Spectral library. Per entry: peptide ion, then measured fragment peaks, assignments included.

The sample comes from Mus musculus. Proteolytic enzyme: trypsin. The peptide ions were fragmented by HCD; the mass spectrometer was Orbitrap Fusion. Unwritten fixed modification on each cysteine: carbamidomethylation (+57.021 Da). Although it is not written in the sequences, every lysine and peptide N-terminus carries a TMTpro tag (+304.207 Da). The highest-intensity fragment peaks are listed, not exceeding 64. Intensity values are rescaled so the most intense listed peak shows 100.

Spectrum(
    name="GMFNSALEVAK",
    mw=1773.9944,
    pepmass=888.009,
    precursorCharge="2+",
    peaks=[(115.331, 7), (116.304, 9), (120.081, 13, "imm(F)"), (138.771, 9), (155.969, 10), (158.032, 10), (173.494, 47), (173.504, 68), (175.120, 15), (177.740, 10), (185.093, 13), (197.210, 10), (230.171, 46), (230.286, 11), (233.181, 24), (279.135, 19), (288.204, 26), (305.217, 31, "whole tag"), (362.238, 32, "b1"), (376.252, 14), (382.174, 17), (388.290, 12), (406.113, 13), (447.728, 13), (451.322, 100, "y1"), (465.286, 14, "a2"), (477.265, 17), (477.556, 17), (477.593, 21), (478.102, 14), (493.280, 36, "b2"), (522.360, 79, "y2"), (612.348, 16, "a3"), (621.427, 38, "y3"), (628.242, 18), (640.348, 19, "b3"), (750.473, 34, "y4"), (754.390, 33, "b4"), (841.419, 33, "b5"), (863.557, 30, "y5"), (879.001, 23, "parent-H2O++"), (897.388, 14), (912.461, 49, "b6"), (954.522, 15), (1021.631, 22, "y7"), (1025.545, 51, "b7"), (1126.598, 12, "a8"), (1135.665, 17, "y8"), (1154.588, 93, "b8"), (1253.654, 53, "b9"), (1296.596, 14), (1324.686, 18, "b10"), (1545.820, 15), (1612.854, 26), (1613.867, 56), (1616.878, 18), (1617.871, 29), (1619.892, 45), (1620.875, 31), (1764.953, 14)]
)
Match probability: 99%

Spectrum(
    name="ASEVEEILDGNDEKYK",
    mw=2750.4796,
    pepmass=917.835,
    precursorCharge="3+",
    peaks=[(136.076, 8, "imm(Y)"), (137.899, 5), (138.055, 5), (155.578, 4), (173.500, 100), (183.684, 4), (186.087, 4), (194.252, 4), (197.129, 5), (197.582, 5), (230.172, 8), (231.818, 5), (259.533, 5), (305.216, 13, "whole tag"), (318.162, 5), (348.260, 6, "a1"), (372.159, 6), (372.338, 5), (376.253, 6, "b1"), (418.300, 6), (420.244, 6), (451.323, 24, "y1"), (476.845, 7), (476.895, 9), (476.935, 11), (588.373, 6, "y4++"), (592.329, 7, "b3"), (614.382, 7, "y2"), (691.409, 8, "b4"), (729.394, 10), (731.415, 10, "y7++"), (804.444, 19), (820.445, 11, "b5"), (838.878, 6), (885.519, 6), (889.540, 6), (912.161, 5, "parent-NH3+++"), (949.480, 9, "b6"), (955.703, 5), (1106.665, 7), (1290.682, 7, "b9"), (1295.194, 12), (1298.698, 7), (1321.426, 6), (1762.384, 6), (1848.047, 7), (1849.103, 7)]
)
Match probability: 99%

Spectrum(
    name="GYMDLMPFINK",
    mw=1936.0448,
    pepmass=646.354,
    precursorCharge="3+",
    peaks=[(104.053, 13, "imm(M)"), (120.081, 10, "imm(F)"), (158.093, 13), (173.496, 27), (173.506, 7), (186.087, 9), (187.144, 61), (215.139, 21), (217.134, 32, "int. PF-CO"), (228.135, 7, "int. IN"), (230.170, 9), (234.184, 5), (245.077, 11), (245.129, 24, "int. PF"), (274.123, 5), (279.134, 8), (286.177, 7), (305.216, 13, "whole tag"), (316.115, 6), (325.188, 5), (345.160, 8), (361.118, 15), (362.238, 7, "b1"), (383.192, 5), (388.290, 7), (450.319, 5), (451.322, 96, "y1"), (460.187, 10), (474.202, 7), (497.307, 5, "a2"), (522.359, 83), (525.302, 15, "b2"), (545.240, 6), (548.338, 5, "y2-NH3"), (557.238, 5), (565.365, 45, "y2"), (589.231, 9), (593.396, 31), (603.381, 7), (656.342, 6, "b3"), (660.270, 5), (678.450, 28, "y3"), (688.334, 8), (690.413, 9), (707.439, 41), (741.362, 6), (759.374, 5), (770.367, 7), (771.369, 100, "b4"), (789.311, 5), (803.494, 7), (815.895, 5), (820.525, 7), (825.519, 11, "y4"), (856.466, 5), (874.401, 9), (883.454, 5), (884.453, 50, "b5"), (902.389, 5), (922.571, 15, "y5"), (985.432, 12), (987.499, 5, "a6"), (1003.441, 14), (1015.493, 22, "b6")]
)
Match probability: 99%

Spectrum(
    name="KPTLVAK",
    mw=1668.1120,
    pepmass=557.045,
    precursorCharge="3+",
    peaks=[(101.071, 8), (110.071, 100), (120.081, 10), (136.076, 11), (173.495, 15), (175.119, 25), (230.170, 24), (233.180, 13), (305.215, 34, "whole tag"), (322.242, 8), (327.189, 11), (335.702, 48), (349.700, 54), (355.266, 23), (369.263, 54, "b1++"), (371.193, 9), (386.722, 11), (388.289, 20), (433.274, 27), (451.321, 64, "y1"), (468.312, 10, "b3++"), (470.764, 16), (488.283, 15), (505.335, 8, "y2-NH3"), (510.858, 15), (522.359, 51, "y2"), (524.855, 25, "b4++"), (533.338, 9), (534.793, 15), (561.333, 69), (574.390, 15, "b5++"), (576.382, 21), (580.391, 11), (582.400, 11), (601.368, 13), (609.909, 10, "b6++"), (621.427, 24, "y3"), (665.416, 9), (682.961, 10), (698.394, 16), (720.483, 12), (729.426, 26), (734.512, 9, "y4"), (737.519, 19, "b1"), (754.001, 19), (754.499, 47), (754.996, 48), (756.502, 29), (757.003, 30), (757.506, 38), (835.557, 8, "y5"), (852.435, 10), (858.469, 72), (932.613, 85, "y6"), (971.553, 41), (1108.610, 11), (1344.859, 12), (1346.852, 21), (1348.849, 21), (1352.873, 8), (1354.867, 15), (1356.882, 10), (1358.884, 23), (1360.886, 14)]
)
Match probability: 99%

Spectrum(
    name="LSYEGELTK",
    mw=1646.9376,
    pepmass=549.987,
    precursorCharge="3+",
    peaks=[(102.055, 30, "imm(E)"), (110.071, 13), (120.081, 29), (136.076, 29, "imm(Y)"), (170.045, 7), (173.092, 8), (173.496, 25), (173.506, 9), (175.119, 8), (187.072, 18, "int. EG"), (215.139, 8, "int. LT"), (230.170, 13), (280.651, 11), (293.114, 6, "int. YE"), (295.168, 5), (305.215, 21, "whole tag"), (322.188, 5), (388.289, 10), (390.304, 9, "a1"), (418.300, 30, "b1"), (420.243, 11), (423.235, 13), (450.319, 6), (451.322, 84, "y1"), (487.322, 19, "b2-H2O"), (505.333, 51, "b2"), (521.798, 7), (534.286, 20), (552.370, 100, "y2"), (560.295, 31), (562.353, 9), (566.351, 6), (586.318, 7), (586.820, 7), (607.340, 11), (617.323, 9), (623.370, 13), (635.334, 43), (640.402, 10, "a3"), (641.835, 6), (647.445, 6, "y3-H2O"), (650.385, 10, "b3-H2O"), (650.850, 6), (665.453, 21, "y3"), (667.392, 5), (668.396, 50, "b3"), (673.379, 20), (748.417, 8), (769.444, 7, "a4"), (781.446, 6), (782.446, 7), (786.463, 12), (797.439, 32, "b4"), (833.507, 6, "y5-H2O"), (854.461, 48, "b5"), (862.461, 24), (882.400, 6), (883.482, 5), (900.507, 35), (911.476, 7), (935.427, 5), (955.508, 18, "a6"), (975.544, 6), (983.503, 69, "b6")]
)
Match probability: 99%

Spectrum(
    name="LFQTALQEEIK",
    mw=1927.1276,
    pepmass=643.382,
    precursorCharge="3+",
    peaks=[(101.071, 10, "imm(Q)"), (102.055, 4, "imm(E)"), (120.081, 20, "imm(F)"), (149.547, 7), (149.555, 5), (149.562, 19), (149.570, 12), (149.577, 7), (149.585, 5), (159.092, 6), (167.082, 4), (173.499, 6), (185.092, 4), (195.076, 5), (212.103, 9, "int. QT-H2O"), (213.087, 5), (230.114, 4, "int. QT"), (230.170, 9), (240.098, 4, "int. QE-H2O"), (241.082, 12), (242.150, 11, "int. LQ"), (258.109, 9, "int. QE"), (291.701, 4), (305.215, 13, "whole tag"), (347.217, 12), (369.142, 5, "int. QEE-H2O"), (374.738, 5), (375.729, 7), (387.151, 5, "int. QEE"), (388.235, 5), (388.736, 68), (390.305, 11, "a1"), (397.741, 16), (418.300, 68, "b1"), (424.255, 37), (433.260, 5), (450.319, 9), (451.322, 100, "y1"), (466.774, 6, "y5-H2O++"), (550.391, 5), (564.406, 45, "y2"), (565.369, 40, "b2"), (582.397, 4), (618.352, 7), (620.361, 4), (665.434, 5, "a3"), (675.437, 7, "y3-H2O"), (693.435, 43), (702.421, 7), (776.465, 27, "b4-H2O"), (794.475, 26, "b4"), (804.482, 6, "y4-H2O"), (821.487, 4), (822.492, 23, "y4"), (837.518, 7, "a5"), (847.501, 15, "b5-H2O"), (864.512, 7), (865.513, 67, "b5"), (932.540, 4, "y5-H2O"), (933.525, 11, "y5-NH3"), (950.556, 7, "y5"), (978.597, 28, "b6"), (1106.658, 5, "b7"), (1180.606, 5)]
)
Match probability: 99%